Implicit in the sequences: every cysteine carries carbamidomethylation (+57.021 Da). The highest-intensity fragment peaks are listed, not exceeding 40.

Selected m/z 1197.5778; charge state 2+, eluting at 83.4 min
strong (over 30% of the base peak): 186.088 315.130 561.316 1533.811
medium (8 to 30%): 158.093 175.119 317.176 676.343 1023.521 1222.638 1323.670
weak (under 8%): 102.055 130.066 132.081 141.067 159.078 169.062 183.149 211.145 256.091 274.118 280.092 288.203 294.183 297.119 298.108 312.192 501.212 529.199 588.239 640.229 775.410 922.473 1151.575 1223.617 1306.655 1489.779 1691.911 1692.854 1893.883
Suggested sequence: NAEWSDGTPITAQTFVDSWLR
ID confidence: near certain, 99%
Modified residues: none
Calculated monoisotopic mass: 2393.1288 Da
Precursor error: +5.1 ppm
Intensity explained: 82%
Cleavages seen: 14 of 20
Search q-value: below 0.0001
Protein: Solute-binding protein family 5 domain-containing protein (HMPREF9195_01266, A0AA87NS15)
Residues: 105-125
Peaks accounted for:
mz,ion
102.06,Imm-E
141.07,int. GT-H2O
158.09,a(2)
159.08,int. GT
169.06,b(2)-NH3
175.12,y(1)
183.15,int. PI-CO
186.09,b(2)
211.15,int. PI
274.12,int. WS
288.20,y(2)
294.18,int. TPI-H2O
297.12,b(3)-H2O
298.11,b(3)-NH3
312.19,int. TPI
315.13,b(3)
501.21,b(4)
561.32,y(4)
588.24,b(5)
676.34,y(5)
775.41,y(6)
922.47,y(7)
1023.52,y(8)
1151.58,y(9)
1306.66,y(11)-NH3
1323.67,y(11)
1533.81,y(13)

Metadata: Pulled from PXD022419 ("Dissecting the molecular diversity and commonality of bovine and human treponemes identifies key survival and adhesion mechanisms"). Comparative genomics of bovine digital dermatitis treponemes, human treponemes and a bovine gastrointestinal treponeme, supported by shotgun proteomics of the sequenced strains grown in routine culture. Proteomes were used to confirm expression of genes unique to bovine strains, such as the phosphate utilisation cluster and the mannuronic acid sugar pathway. Sample details: material: cell pellet. Digestion enzyme: trypsin. Which instrument? Q Exactive.